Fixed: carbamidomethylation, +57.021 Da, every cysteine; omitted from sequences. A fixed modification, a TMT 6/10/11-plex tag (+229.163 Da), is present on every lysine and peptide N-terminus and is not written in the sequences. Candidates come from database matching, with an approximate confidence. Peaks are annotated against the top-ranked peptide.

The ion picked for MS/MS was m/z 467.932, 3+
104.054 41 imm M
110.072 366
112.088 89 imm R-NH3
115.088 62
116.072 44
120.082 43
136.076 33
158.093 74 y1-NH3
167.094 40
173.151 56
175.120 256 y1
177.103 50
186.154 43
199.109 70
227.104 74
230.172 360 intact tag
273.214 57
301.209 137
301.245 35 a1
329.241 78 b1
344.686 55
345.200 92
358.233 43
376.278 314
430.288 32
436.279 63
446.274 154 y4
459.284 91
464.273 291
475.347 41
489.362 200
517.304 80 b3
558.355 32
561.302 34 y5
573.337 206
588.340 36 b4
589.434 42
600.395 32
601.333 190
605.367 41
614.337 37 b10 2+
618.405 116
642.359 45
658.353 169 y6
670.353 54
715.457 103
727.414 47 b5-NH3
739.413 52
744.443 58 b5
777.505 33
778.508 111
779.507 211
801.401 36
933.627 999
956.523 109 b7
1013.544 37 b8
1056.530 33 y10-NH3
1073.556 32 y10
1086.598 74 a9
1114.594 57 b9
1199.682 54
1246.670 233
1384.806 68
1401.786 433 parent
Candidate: VMGARPDGTLR
Match confidence: near certain, 99%
Chemical formula: C56[13C]4H105N18[15N]O17S
Bond coverage: 9 of 10
Protein: Nitrous-oxide reductase (nosZ, Q59105)
Protein's organism: Cupriavidus necator
Measured neutral mass: 1400.774 Da
Order taken from the database: M2-G3

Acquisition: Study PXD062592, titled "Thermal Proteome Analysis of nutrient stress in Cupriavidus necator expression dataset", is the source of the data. The biological source of the sample is Cupriavidus necator H16. Experimental condition: strain: H16; material: cells. Peptides were generated by digestion with trypsin. Tandem mass spectra were obtained on Q Exactive. Charge deconvolution was applied to those fragments whose charge was readable.